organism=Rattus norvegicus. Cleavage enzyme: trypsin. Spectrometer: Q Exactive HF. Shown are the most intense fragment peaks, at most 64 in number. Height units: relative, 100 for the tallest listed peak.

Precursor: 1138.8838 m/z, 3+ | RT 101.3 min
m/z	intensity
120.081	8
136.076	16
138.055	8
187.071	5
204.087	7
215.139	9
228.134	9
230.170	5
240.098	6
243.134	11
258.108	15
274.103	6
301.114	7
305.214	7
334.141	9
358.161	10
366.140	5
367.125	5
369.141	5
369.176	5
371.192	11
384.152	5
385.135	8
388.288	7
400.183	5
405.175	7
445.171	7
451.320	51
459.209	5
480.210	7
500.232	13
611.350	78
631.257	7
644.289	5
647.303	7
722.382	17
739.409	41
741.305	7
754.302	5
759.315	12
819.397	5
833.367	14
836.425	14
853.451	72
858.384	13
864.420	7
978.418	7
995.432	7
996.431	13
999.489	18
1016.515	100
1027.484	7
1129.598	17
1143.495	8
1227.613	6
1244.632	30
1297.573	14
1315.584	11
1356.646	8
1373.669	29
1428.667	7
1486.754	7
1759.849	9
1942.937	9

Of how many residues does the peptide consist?
Number of residues: 26.

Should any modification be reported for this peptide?
Yes, record carbamidomethylation on C25 and a TMTpro tag on K26.

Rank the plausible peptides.
  LEQEFGEYFTAIVQGDTLEDIYNQC[Carbamidomethyl]K[TMTpro] | firm

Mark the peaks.
1016.515 = y5, 611.350 = y2, 853.451 = y4, 451.320 = y1, 739.409 = y3, 1244.632 = y7, 1373.669 = y8, 999.489 = y5-NH3, 1129.598 = y6, 722.382 = y3-NH3, 136.076 = Y immonium, 258.108 = internal EQ, 836.425 = y4-NH3, 833.367 = b7, 1297.573 = b11-H2O, 996.431 = b8, 500.232 = b4, 243.134 = b2, 1315.584 = b11, 371.192 = b3, 358.161 = internal LED, 215.139 = a2, 228.134 = internal VQ, 334.141 = internal EFG, 1759.849 = y12, 1356.646 = y8-NH3, 1143.495 = b9, 120.081 = F immonium, 1486.754 = y9, 305.214 = intact tag, 1428.667 = b12, 405.175 = internal QEF, 301.114 = internal QGD, 647.303 = b5, 978.418 = b8-H2O, 240.098 = internal EQ-H2O, 274.103 = internal GDT, 459.209 = internal DTLE, 187.071 = internal GE, 400.183 = internal VQGD